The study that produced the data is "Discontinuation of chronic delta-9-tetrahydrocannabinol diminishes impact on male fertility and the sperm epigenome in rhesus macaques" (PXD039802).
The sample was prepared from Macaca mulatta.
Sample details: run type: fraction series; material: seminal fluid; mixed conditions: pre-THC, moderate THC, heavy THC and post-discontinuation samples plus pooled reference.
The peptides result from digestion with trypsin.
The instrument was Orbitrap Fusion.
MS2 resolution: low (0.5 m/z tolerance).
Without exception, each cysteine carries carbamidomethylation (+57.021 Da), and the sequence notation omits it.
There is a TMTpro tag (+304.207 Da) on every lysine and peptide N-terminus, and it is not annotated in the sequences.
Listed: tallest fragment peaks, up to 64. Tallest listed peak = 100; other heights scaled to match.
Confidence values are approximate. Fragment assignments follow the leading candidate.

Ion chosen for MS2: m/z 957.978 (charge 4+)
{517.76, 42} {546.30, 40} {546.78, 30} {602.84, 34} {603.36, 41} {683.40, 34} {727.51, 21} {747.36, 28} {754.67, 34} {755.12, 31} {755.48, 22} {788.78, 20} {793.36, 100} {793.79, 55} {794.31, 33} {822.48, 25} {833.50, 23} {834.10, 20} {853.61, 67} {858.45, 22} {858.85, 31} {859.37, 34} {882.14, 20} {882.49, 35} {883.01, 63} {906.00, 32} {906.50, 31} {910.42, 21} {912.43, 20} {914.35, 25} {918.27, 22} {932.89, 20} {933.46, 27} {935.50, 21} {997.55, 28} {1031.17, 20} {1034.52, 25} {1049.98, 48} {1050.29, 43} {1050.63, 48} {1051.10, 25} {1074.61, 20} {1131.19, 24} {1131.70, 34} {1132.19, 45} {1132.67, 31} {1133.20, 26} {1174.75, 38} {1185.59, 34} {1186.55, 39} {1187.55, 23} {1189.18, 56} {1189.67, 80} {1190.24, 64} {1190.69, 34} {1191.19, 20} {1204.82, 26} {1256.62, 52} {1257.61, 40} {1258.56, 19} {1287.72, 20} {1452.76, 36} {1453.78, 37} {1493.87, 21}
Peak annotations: y5 683.40, y7 +NL 910.42, y8 +S 997.55, y10 +ST 1185.59, y11 +A 1256.62, y13 +PV 1452.76, y22(3+) 932.89, b5 822.48, b6 +L 935.50, b7 +V 1034.52, b9 +GI 1204.82, b15(2+) 1131.70, b16(2+) +D 1189.18, y11 M+1 1257.61, y13 M+1 1453.78
What it could be: {"SSVDELVGIDYSLM(+15.99)KDPVASTSNLDMDFR": "probable, 90%"}
Matched intensity: 22% | Bonds covered: 11 of 28 | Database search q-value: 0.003 | Precursor neutral mass: 3827.883 Da | Order not fixed by the main ion series: S1-E5, G8-I9, D10-K15, P17-V18, S20-T21, N23-L24, D25-R29